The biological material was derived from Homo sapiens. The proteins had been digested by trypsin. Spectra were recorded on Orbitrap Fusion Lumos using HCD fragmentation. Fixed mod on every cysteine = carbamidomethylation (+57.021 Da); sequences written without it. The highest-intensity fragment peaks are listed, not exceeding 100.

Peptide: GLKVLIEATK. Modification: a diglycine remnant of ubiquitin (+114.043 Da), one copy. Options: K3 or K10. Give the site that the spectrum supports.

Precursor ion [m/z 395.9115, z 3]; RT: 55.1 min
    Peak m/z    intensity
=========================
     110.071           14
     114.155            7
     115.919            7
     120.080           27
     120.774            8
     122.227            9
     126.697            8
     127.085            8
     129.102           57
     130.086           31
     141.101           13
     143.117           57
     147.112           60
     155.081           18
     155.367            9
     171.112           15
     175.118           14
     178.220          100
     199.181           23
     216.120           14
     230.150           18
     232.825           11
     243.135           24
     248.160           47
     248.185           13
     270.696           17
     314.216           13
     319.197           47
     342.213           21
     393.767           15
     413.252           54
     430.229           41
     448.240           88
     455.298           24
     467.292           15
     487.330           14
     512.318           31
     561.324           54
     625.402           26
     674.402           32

Supporting ion data: y(1) at 147.112, y(4) at 448.240 and y(5) at 561.324. Fit: K3, not K10. K3 is the modified position, so the peptide reads GLK[+114.0429]VLIEATK.

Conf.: 0.99
Peak assignments: 448.240 = y(4), 147.112 = y(1), 129.102 = y(1)-H2O, 143.117 = a(2), 561.324 = y(5), 413.252 = b(3), 319.197 = y(3), 248.160 = y(2), 430.229 = y(4)-H2O, 674.402 = y(6), 130.086 = y(1)-NH3, 512.318 = b(4), 625.402 = b(5), 243.135 = int. IE, 455.298 = int. LK[+114.0429]V, 342.213 = int. K[+114.0429]V, 230.150 = y(2)-H2O, 171.112 = b(2), 314.216 = int. K[+114.0429]V-CO